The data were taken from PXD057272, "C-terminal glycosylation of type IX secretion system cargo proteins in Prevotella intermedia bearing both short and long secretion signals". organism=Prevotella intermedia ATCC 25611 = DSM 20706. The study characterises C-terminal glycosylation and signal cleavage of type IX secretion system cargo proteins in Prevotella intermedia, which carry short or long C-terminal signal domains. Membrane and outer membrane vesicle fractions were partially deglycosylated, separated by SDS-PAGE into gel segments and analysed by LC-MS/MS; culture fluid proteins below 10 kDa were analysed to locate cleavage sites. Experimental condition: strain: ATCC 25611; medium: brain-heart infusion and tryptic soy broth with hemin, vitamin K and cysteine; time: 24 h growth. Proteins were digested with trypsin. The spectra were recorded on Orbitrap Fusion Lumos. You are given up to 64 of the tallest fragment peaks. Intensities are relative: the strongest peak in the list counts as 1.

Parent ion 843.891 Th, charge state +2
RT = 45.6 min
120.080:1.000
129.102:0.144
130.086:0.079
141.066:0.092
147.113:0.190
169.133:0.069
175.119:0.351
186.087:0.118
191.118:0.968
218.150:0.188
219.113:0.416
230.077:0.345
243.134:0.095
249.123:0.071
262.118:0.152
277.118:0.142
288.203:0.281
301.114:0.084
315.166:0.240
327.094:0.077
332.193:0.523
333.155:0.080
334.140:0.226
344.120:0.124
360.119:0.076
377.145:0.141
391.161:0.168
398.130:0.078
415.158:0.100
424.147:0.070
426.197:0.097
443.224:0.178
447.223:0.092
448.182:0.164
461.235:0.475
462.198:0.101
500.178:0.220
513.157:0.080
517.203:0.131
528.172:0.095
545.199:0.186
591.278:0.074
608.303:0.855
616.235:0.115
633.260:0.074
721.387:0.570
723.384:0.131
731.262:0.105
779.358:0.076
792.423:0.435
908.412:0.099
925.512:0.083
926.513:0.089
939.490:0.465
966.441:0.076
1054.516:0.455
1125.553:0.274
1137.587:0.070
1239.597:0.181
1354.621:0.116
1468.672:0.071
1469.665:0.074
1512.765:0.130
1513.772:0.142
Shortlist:
- AFNDNADFALFENAK: 0.99
Calculated mass: 1685.7686 Da; Explained intensity: 80%; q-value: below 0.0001; Precursor neutral mass: 1685.767 Da
Fragment assignments:
120.080:1.000 <imm F>
129.102:0.144 <y1-H2O>
130.086:0.079 <y1-NH3>
141.066:0.092 <n/a>
147.113:0.190 <y1>
169.133:0.069 <n/a>
175.119:0.351 <n/a>
186.087:0.118 <int. NA>
191.118:0.968 <a2>
218.150:0.188 <y2>
219.113:0.416 <b2>
230.077:0.345 <int. ND>
243.134:0.095 <n/a>
249.123:0.071 <int. FE-CO>
262.118:0.152 <int. FN>
277.118:0.142 <int. FE>
288.203:0.281 <n/a>
301.114:0.084 <int. DNA>
315.166:0.240 <y3-NH3>
327.094:0.077 <n/a>
332.193:0.523 <y3>
333.155:0.080 <b3>
334.140:0.226 <int. ADF>
344.120:0.124 <int. NDN>
360.119:0.076 <n/a>
377.145:0.141 <int. FND>
391.161:0.168 <int. FEN>
398.130:0.078 <n/a>
415.158:0.100 <int. NDNA>
424.147:0.070 <n/a>
426.197:0.097 <n/a>
443.224:0.178 <y4-H2O>
447.223:0.092 <int. DFAL>
448.182:0.164 <b4>
461.235:0.475 <y4>
462.198:0.101 <int. FENA>
500.178:0.220 <n/a>
513.157:0.080 <n/a>
517.203:0.131 <n/a>
528.172:0.095 <n/a>
545.199:0.186 <b5-NH3>
591.278:0.074 <y5-NH3>
608.303:0.855 <y5>
616.235:0.115 <b6-NH3>
633.260:0.074 <b6>
721.387:0.570 <y6>
723.384:0.131 <n/a>
731.262:0.105 <b7-NH3>
779.358:0.076 <n/a>
792.423:0.435 <y7>
908.412:0.099 <n/a>
925.512:0.083 <n/a>
926.513:0.089 <n/a>
939.490:0.465 <y8>
966.441:0.076 <n/a>
1054.516:0.455 <y9>
1125.553:0.274 <y10>
1137.587:0.070 <n/a>
1239.597:0.181 <y11>
1354.621:0.116 <y12>
1468.672:0.071 <y13>
1469.665:0.074 <y13 M+1>
1512.765:0.130 <n/a>
1513.772:0.142 <n/a>